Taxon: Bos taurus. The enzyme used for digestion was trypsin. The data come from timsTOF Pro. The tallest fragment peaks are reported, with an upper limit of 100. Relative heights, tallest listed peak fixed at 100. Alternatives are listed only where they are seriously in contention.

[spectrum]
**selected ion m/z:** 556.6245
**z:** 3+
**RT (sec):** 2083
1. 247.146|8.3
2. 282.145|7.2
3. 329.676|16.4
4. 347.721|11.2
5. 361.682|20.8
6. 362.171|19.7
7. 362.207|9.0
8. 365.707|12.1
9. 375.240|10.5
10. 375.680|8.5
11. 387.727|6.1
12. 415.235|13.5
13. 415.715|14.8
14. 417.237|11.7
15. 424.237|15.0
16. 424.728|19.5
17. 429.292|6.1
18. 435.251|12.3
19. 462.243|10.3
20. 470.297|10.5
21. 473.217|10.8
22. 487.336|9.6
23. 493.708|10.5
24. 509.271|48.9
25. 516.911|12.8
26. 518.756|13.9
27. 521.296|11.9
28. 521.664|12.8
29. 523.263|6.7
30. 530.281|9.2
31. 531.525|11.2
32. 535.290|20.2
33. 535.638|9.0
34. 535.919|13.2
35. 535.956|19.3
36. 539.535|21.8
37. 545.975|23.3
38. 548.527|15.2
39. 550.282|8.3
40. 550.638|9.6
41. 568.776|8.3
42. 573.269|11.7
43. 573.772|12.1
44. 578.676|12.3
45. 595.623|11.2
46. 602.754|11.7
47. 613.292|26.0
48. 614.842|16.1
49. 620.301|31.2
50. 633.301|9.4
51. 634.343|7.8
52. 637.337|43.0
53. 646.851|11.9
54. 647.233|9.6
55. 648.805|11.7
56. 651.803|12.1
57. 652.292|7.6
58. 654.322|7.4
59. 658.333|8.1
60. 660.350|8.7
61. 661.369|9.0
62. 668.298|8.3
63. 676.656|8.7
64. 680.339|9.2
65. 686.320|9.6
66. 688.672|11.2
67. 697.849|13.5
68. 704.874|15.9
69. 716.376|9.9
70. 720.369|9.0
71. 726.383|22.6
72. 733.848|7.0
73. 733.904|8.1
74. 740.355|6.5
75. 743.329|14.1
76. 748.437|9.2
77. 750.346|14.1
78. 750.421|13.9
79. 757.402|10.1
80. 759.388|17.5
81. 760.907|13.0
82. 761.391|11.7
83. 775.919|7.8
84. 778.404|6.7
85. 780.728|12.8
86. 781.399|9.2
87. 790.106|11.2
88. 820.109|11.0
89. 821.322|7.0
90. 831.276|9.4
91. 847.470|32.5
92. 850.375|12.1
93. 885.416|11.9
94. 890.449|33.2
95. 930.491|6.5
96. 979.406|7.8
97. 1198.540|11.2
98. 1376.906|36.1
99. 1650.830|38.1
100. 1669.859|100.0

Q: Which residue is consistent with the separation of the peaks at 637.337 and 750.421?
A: Between the peaks lies a gap of 113.084, matching leucine or isoleucine (L/I), for which the residue mass is 113.084.

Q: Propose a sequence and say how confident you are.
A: M[Oxidation]LDM[Oxidation]KVAPIQGFSAK
P(correct): 0.99

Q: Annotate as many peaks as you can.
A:
509.271  y(5)
637.337  y(6)
847.470  y(8)
620.301  y(6)-NH3
535.290  prec-CH4SO(3+)
424.237  y(8)(2+)
750.346  b(6)
750.421  y(7)
415.235  y(8)-H2O(2+)
760.907  y(14)(2+)
646.851  y(12)(2+)
761.391  b(14)(2+)
375.680  b(6)(2+)

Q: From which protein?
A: Cytochrome c oxidase subunit 4 isoform 1, mitochondrial (COX4I1, P00423), residues 145 to 159.